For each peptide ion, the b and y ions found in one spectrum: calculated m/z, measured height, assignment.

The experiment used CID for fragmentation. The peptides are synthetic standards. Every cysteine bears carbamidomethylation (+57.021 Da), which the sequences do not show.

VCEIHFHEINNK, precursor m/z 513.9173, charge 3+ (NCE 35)
147.113  1 y1,
260.106  9 b2,
261.156  2 y2,
309.166  1 y5^2,
320.150  1 b5^2,
375.199  2 y3,
377.696  4 y6^2,
389.149  3 b3,
393.684  1 b6^2,
451.230  9 y7^2,
462.213  5 b7^2,
488.283  4 y4,
502.233  13 b4,
519.759  3 y8^2,
526.735  4 b8^2,
576.301  18 y9^2,
583.277  1 b9^2,
617.325  6 y5,
639.292  4 b5,
640.823  100 y10^2,
697.320  4 b11^2,
720.838  87 y11^2,
754.384  3 y6,
786.360  1 b6,
901.453  2 y7,
923.419  1 b7,
1038.512  1 y8,
1052.462  1 b8,
1151.596  1 y9,
1165.546  1 b9

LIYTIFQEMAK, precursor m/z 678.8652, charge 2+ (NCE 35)
218.150  3 y2,
227.175  11 b2,
349.190  5 y3,
377.184  1 y6^2,
390.239  7 b3,
433.726  1 y7^2,
478.233  16 y4,
484.250  1 y8^2,
491.286  12 b4,
565.781  52 y9^2,
604.370  28 b5,
606.292  17 y5,
622.323  4 y10^2,
751.439  8 b6,
753.360  100 y6,
866.444  21 y7,
879.497  10 b7,
967.492  32 y8,
1008.540  6 b8,
1130.555  71 y9,
1139.581  8 b9,
1210.618  11 b10,
1243.639  1 y10

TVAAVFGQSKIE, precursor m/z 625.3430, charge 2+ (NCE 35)
201.123  2 b2,
261.145  23 y2,
272.160  2 b3,
343.198  5 b4,
389.239  7 y3,
442.266  14 b5,
454.248  1 y8^2,
476.271  5 y4,
495.274  38 b10^2,
525.285  5 y10^2,
551.816  45 b11^2,
589.334  9 b6,
604.330  3 y5,
646.356  2 b7,
661.352  13 y6,
774.414  5 b8,
808.420  19 y7,
861.446  9 b9,
907.488  5 y8,
978.525  3 y9,
989.541  100 b10,
1049.563  7 y10,
1102.625  44 b11,
1148.631  1 y11

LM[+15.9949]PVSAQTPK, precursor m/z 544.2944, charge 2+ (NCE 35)
244.166  8 y2,
261.127  22 b2,
316.174  1 y6^2,
345.213  1 y3,
358.180  1 b3,
365.708  1 y7^2,
414.235  7 y8^2,
457.248  3 b4,
473.272  1 y4,
487.752  2 y9^2,
615.317  1 b6,
631.341  5 y6,
730.409  1 y7,
743.376  1 b7,
827.462  100 y8,
844.423  1 b8,
974.498  1 y9

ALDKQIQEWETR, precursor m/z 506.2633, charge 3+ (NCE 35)
175.119  1 y1,
185.128  9 b2,
203.108  1 y3^2,
276.167  6 y2,
278.658  1 b5^2,
296.148  4 y4^2,
300.155  1 b3,
335.200  1 b6^2,
360.669  2 y5^2,
399.229  15 b7^2,
405.209  12 y3,
424.698  5 y6^2,
428.250  1 b4,
463.751  14 b8^2,
481.241  2 y7^2,
545.270  1 y8^2,
556.309  7 b5,
556.790  7 b9^2,
591.289  18 y4,
609.317  5 y9^2,
621.312  4 b10^2,
666.831  100 y10^2,
669.393  9 b6,
671.836  1 b11^2,
720.331  24 y5,
723.373  3 y11^2,
797.452  4 b7,
848.390  2 y6,
926.494  4 b8,
1089.532  1 y8,
1112.573  1 b9

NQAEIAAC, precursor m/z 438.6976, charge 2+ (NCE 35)
179.048  55 y1,
243.109  7 b2,
250.086  60 y2,
314.146  8 b3,
321.123  77 y3,
443.188  5 b4,
556.273  100 b5,
563.249  3 y5,
627.310  63 b6,
634.286  4 y6,
698.347  66 b7,
762.345  2 y7

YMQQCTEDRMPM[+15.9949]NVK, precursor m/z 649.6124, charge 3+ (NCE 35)
246.181  1 y2,
254.133  1 y4^2,
295.111  6 b2,
302.660  1 y5^2,
360.224  1 y3,
368.180  1 y6^2,
423.170  5 b3,
446.231  3 y7^2,
503.744  5 y8^2,
507.260  1 y4,
551.228  4 b4,
568.265  5 y9^2,
604.312  7 y5,
606.742  5 b9^2,
672.263  2 b10^2,
698.805  21 y11^2,
711.259  2 b5,
720.789  1 b11^2,
735.353  1 y6,
762.834  38 y12^2,
812.307  2 b6,
826.863  100 y13^2,
851.328  1 b13^2,
891.454  2 y7,
892.383  17 y14^2,
900.862  2 b14^2,
941.349  1 b7,
1006.481  1 y8,
1056.376  1 b8,
1135.523  1 y9,
1212.477  1 b9,
1343.518  1 b10,
1396.602  1 y11,
1524.660  1 y12

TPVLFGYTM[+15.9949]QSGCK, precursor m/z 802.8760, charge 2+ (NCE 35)
298.176  14 b3,
307.143  2 y2,
364.165  6 y3,
411.260  18 b4,
414.173  1 y7^2,
451.197  10 y4,
495.705  1 y8^2,
524.215  1 y9^2,
558.329  16 b5,
579.255  8 y5,
597.750  14 y10^2,
615.350  6 b6,
654.292  6 y11^2,
703.826  4 y12^2,
726.291  13 y6,
752.352  10 y13^2,
778.413  10 b7,
827.339  28 y7,
879.461  4 b8,
990.402  24 y8,
1026.496  3 b9,
1047.423  100 y9,
1154.555  5 b10,
1194.492  69 y10,
1241.587  5 b11,
1298.609  1 b12,
1307.576  24 y11,
1406.644  4 y12,
1458.639  2 b13

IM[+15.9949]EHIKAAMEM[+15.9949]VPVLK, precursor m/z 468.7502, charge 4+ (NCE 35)
147.113  2 y1,
180.136  1 y3^2,
228.663  11 y4^2,
260.197  2 y2,
261.127  3 b2,
278.197  1 y5^2,
304.165  1 b8^3,
320.660  1 b5^2,
347.846  2 b9^3,
351.715  8 y6^2,
359.265  2 y3,
390.860  8 b10^3,
411.563  2 y11^3,
416.236  11 y7^2,
420.226  3 b7^2,
439.872  100 b11^3,
456.318  58 y4,
481.756  1 y8^2,
494.944  3 y13^3,
505.245  2 b13^3,
517.275  1 y9^2,
521.265  4 b9^2,
527.228  1 b4,
537.958  3 y14^3,
552.793  1 y10^2,
555.386  14 y5,
575.963  2 b15^3,
585.786  13 b10^2,
586.970  4 y15^3,
616.841  1 y11^2,
640.312  1 b5,
659.304  61 b11^2,
673.383  1 y12^2,
702.422  3 y6,
708.838  9 b12^2,
757.364  1 b13^2,
768.407  1 b6,
806.898  8 b14^2,
831.464  1 y7,
839.444  1 b7,
863.440  1 b15^2,
910.482  1 b8,
962.505  1 y8,
1041.522  1 b9,
1170.565  1 b10

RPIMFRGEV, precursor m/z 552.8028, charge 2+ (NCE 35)
247.129  1 y2,
254.161  3 b2,
304.150  1 y3,
304.164  1 y5^2,
323.181  1 b5^2,
367.245  4 b3,
401.231  23 b6^2,
426.226  1 y7^2,
429.742  3 b7^2,
460.251  4 y4,
474.752  9 y8^2,
494.263  100 b8^2,
498.286  8 b4,
607.320  4 y5,
645.354  9 b5,
738.360  7 y6,
801.455  1 b6,
851.444  6 y7,
858.477  1 b7,
948.497  53 y8,
987.519  1 b8